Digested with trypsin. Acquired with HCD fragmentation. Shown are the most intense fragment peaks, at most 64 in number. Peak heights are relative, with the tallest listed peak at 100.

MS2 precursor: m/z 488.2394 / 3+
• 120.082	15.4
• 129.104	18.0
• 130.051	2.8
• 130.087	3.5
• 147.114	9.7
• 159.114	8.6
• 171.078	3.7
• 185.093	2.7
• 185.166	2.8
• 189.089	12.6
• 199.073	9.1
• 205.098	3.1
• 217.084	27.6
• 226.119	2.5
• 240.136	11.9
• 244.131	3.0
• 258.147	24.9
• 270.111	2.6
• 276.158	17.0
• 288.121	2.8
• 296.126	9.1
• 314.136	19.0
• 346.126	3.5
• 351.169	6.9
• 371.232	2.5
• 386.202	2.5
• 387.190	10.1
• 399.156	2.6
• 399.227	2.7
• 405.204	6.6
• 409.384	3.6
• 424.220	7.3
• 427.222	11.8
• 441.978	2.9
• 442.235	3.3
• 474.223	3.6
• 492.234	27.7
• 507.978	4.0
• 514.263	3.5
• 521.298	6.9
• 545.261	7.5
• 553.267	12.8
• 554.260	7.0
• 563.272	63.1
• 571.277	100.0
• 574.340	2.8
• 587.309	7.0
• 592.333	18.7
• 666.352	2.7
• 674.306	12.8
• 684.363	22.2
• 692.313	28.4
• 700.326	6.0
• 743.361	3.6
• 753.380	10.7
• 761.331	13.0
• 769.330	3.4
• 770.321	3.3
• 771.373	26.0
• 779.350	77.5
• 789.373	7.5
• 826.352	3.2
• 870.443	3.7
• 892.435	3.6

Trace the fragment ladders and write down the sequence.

In neutral form, the 3+ precursor at m/z 488.2394 has a mass of 1461.696 Da.

y series read C-terminus first; origin at water plus a proton (19.018):
y1 147.114: +128.096 = K
y2 276.158: +129.044 = E
y3 405.204: +129.046 = E
y4 492.234: +87.030 = S
y5 563.272: +71.038 = A
y6 692.313: +129.041 = E
y7 779.350: +87.037 = S
y8 892.435: +113.085 = L/I
Last y ion to whole peptide (MH+): 570.27 = a gap that this step does not resolve

b ladder, read from the N-terminal end, beginning with a proton (1.007):
b2 258.147: +257.140 = a gap (could be E + K, or R + T, in either order)
b4 442.235: +184.088 = a gap (could be P + S, in either order)
b5 571.277: +129.042 = E
b6 684.363: +113.086 = L/I

Sequence with mass gaps: <gap 257.140><gap 184.088>ELSEASEEK. Mass does not tell L from I, so L stands for either.

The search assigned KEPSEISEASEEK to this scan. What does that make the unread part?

257.140 Da is KE, whose residues add up to 257.138.
184.088 Da is PS, whose residues add up to 184.085.
The whole peptide comes to 1461.683 Da, against 1461.696 measured.

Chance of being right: 0.99
Fragment ions: 129.104 = y1-H2O | 130.087 = y1-NH3 | 147.114 = y1 | 185.093 = int(PS) | 189.089 = int(SE-CO) | 199.073 = int(SE-H2O) | 217.084 = int(SE) | 240.136 = b2-H2O | 258.147 = b2 | 270.111 = int(SEA-H2O) | 276.158 = y2 | 288.121 = int(SEA) | 296.126 = int(EPS-H2O) | 314.136 = int(EPS) | 346.126 = int(SEE) | 386.202 = b7++ | 387.190 = y3-H2O | 405.204 = y3 | 424.220 = b4-H2O | 427.222 = int(PSEI) | 442.235 = b4 | 474.223 = y4-H2O | 492.234 = y4 | 545.261 = y5-H2O | 553.267 = b5-H2O | 563.272 = y5 | 571.277 = b5 | 666.352 = b6-H2O | 674.306 = y6-H2O | 684.363 = b6 | 692.313 = y6 | 753.380 = b7-H2O | 761.331 = y7-H2O | 779.350 = y7 | 892.435 = y8
Probable second peptide in the scan: IREDEGAVASSTVK [z=3] - 514.263 = b4 | 521.298 = y5 | 592.333 = y6 | 771.373 = b7 | 870.443 = b8